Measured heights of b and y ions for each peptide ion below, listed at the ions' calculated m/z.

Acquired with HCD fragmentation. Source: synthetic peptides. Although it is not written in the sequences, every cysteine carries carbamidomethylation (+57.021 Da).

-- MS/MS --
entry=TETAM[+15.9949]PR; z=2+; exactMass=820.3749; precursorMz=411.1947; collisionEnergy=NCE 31
(175.12) 13 "y1"; (231.10) 53 "b2"; (245.63) 1 "y4++"; (272.17) 26 "y2";
(296.15) 8 "y5++"; (332.15) 3 "b3"; (360.67) 1 "y6++"; (403.18) 5 "b4";
(419.21) 15 "y3"; (490.24) 21 "y4"; (591.29) 100 "y5"; (720.33) 7 "y6"

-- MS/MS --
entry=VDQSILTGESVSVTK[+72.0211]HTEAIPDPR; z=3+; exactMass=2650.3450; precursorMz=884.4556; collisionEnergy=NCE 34
(175.12) 7 "y1"; (215.10) 3 "b2"; (272.17) 100 "y2"; (343.16) 4 "b3";
(430.19) 5 "b4"; (484.25) 5 "y4"; (518.26) 1 "y9++"; (543.28) 2 "b5";
(597.34) 1 "y5"; (656.36) 1 "b6"; (668.37) 2 "y6"; (668.85) 1 "y11++";
(718.38) 1 "y12++"; (761.90) 1 "y13++"; (797.42) 1 "y7"; (811.43) 1 "y14++";
(854.95) 1 "y15++"; (898.46) 3 "y8"; (947.98) 2 "y17++"; (998.50) 3 "y18++";
(1035.52) 5 "y9"; (1055.04) 2 "y19++"; (1111.59) 1 "y20++"; (1155.10) 1 "y21++";
(1235.64) 2 "y10"; (1336.69) 4 "y11"; (1435.75) 1 "y12"; (1522.79) 3 "y13";
(1621.85) 1 "y14"; (1708.89) 1 "y15"; (1837.93) 3 "y16"

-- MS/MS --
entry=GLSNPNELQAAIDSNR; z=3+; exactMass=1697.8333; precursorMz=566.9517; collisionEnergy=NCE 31
(171.11) 64 "b2"; (175.12) 100 "y1"; (258.14) 23 "b3"; (302.66) 15 "y5++";
(372.19) 16 "b4"; (376.19) 76 "y3"; (469.24) 13 "b5"; (491.22) 80 "y4";
(583.28) 11 "b6"; (604.30) 88 "y5"; (664.33) 22 "y12++"; (675.34) 77 "y6";
(712.33) 37 "b7"; (746.38) 81 "y7"; (825.41) 21 "b8"; (874.44) 36 "y8";
(953.47) 10 "b9"; (987.52) 6 "y9"; (1095.54) 1 "b11"; (1116.56) 1 "y10";
(1230.61) 3 "y11"; (1327.66) 4 "y12"

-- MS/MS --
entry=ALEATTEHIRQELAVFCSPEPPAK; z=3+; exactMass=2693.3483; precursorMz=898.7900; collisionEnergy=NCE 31
(147.11) 21 "y1"; (185.13) 61 "b2"; (206.63) 1 "y4++"; (218.15) 1 "y2";
(314.17) 27 "b3"; (315.20) 19 "y3"; (319.68) 5 "y6++"; (363.20) 2 "y7++";
(385.21) 2 "b4"; (412.26) 100 "y4"; (427.21) 16 "b8++"; (443.21) 10 "y8++";
(486.26) 4 "b5"; (516.74) 2 "y9++"; (566.28) 1 "y10++"; (587.30) 6 "b6";
(625.83) 16 "b11++"; (638.35) 14 "y6"; (658.34) 11 "y12++"; (690.35) 29 "b12++";
(725.38) 24 "y7"; (746.89) 26 "b13++"; (782.41) 29 "b14++"; (831.94) 31 "b15++";
(853.41) 1 "b8"; (864.94) 4 "y15++"; (885.41) 37 "y8"; (905.48) 11 "b16++";
(921.48) 11 "y16++"; (966.49) 3 "b9"; (985.49) 6 "b17++"; (990.01) 22 "y17++";
(1029.01) 2 "b18++"; (1032.48) 33 "y9"; (1054.53) 15 "y18++"; (1077.54) 4 "b19++";
(1105.06) 19 "y19++"; (1122.59) 2 "b10"; (1131.55) 23 "y10"; (1142.06) 5 "b20++";
(1155.58) 17 "y20++"; (1191.10) 19 "y21++"; (1202.59) 12 "y11"; (1239.11) 2 "b22++";
(1250.65) 1 "b11"; (1255.62) 22 "y22++"; (1315.67) 2 "y12"; (1444.71) 1 "y13";
(1563.81) 1 "b14"; (1662.88) 1 "b15"; (1841.96) 2 "y16"; (1969.98) 1 "b17"

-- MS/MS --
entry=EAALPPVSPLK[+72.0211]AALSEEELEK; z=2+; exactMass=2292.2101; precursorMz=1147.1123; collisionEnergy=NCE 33
(147.11) 11 "y1"; (201.09) 33 "b2"; (272.12) 56 "b3"; (276.16) 11 "y2";
(385.21) 3 "b4"; (389.24) 12 "y3"; (482.26) 1 "b5"; (518.28) 9 "y4";
(647.32) 7 "y5"; (678.38) 2 "b7"; (764.91) 4 "y13++"; (765.41) 7 "b8";
(776.37) 6 "y6"; (863.40) 17 "y7"; (906.49) 6 "y16++"; (955.01) 100 "y17++";
(976.48) 11 "y8"; (1011.55) 2 "y18++"; (1047.52) 14 "y9"; (1118.56) 22 "y10";
(1318.67) 10 "y11"; (1431.76) 3 "y12"; (1528.81) 28 "y13"; (1615.84) 19 "y14";
(1714.91) 3 "y15"; (1811.96) 10 "y16"; (1909.02) 21 "y17"

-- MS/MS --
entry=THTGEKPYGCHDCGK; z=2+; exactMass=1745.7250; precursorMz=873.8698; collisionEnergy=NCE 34
(239.11) 100 "b2"; (340.16) 14 "b3"; (1221.51) 25 "y10"; (1508.63) 21 "y13"

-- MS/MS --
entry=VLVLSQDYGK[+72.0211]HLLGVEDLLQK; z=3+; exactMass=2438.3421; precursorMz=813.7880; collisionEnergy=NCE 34
(147.11) 16 "y1"; (213.16) 100 "b2"; (275.17) 16 "y2"; (312.23) 27 "b3";
(388.26) 10 "y3"; (501.34) 11 "y4"; (616.37) 6 "y5"; (632.87) 5 "y11++";
(745.41) 7 "y6"; (842.97) 9 "y14++"; (844.48) 4 "y7"; (900.48) 4 "y15++";
(901.50) 25 "y8"; (964.51) 5 "y16++"; (1008.03) 25 "y17++"; (1014.58) 16 "y9";
(1064.57) 10 "y18++"; (1114.10) 6 "y19++"; (1127.67) 10 "y10"; (1264.73) 15 "y11";
(1521.86) 4 "y13"

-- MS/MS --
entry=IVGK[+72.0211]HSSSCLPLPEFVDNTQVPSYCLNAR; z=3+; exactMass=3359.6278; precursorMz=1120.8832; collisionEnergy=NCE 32
(175.12) 90 "y1"; (213.16) 21 "b2"; (246.16) 20 "y2"; (270.18) 36 "b3";
(360.20) 100 "y3"; (470.30) 65 "b4"; (473.28) 61 "y4"; (490.73) 25 "y8++";
(694.39) 36 "b6"; (711.84) 25 "y12++"; (781.42) 33 "b7"; (868.45) 31 "b8";
(1027.01) 34 "b18++"; (1028.48) 17 "b9"; (1062.01) 46 "y18++"; (1079.53) 6 "y9";
(1167.08) 17 "y20++"; (1238.62) 16 "b11"; (1290.61) 11 "y22++"; (1351.70) 12 "b12"

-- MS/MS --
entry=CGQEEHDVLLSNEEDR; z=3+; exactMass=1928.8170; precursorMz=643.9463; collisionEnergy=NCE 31
(175.12) 44 "y1"; (218.06) 11 "b2"; (274.62) 1 "y4++"; (290.15) 14 "y2";
(331.64) 3 "y5++"; (346.12) 8 "b3"; (371.13) 6 "b6++"; (375.16) 2 "y6++";
(419.19) 13 "y3"; (428.65) 43 "b7++"; (431.70) 2 "y7++"; (475.16) 4 "b4";
(478.18) 44 "b8++"; (534.72) 11 "b9++"; (548.23) 12 "y4"; (591.27) 2 "b10++";
(604.20) 3 "b5"; (634.78) 5 "b11++"; (662.27) 28 "y5"; (663.82) 2 "y11++";
(728.34) 2 "y12++"; (741.26) 1 "b6"; (749.31) 100 "y6"; (856.29) 13 "b7";
(856.89) 2 "y14++"; (862.39) 55 "y7"; (885.40) 5 "y15++"; (955.36) 32 "b8";
(975.47) 20 "y8"; (1068.44) 29 "b9"; (1074.54) 6 "y9"; (1181.53) 3 "b10";
(1189.57) 10 "y10"; (1268.56) 1 "b11"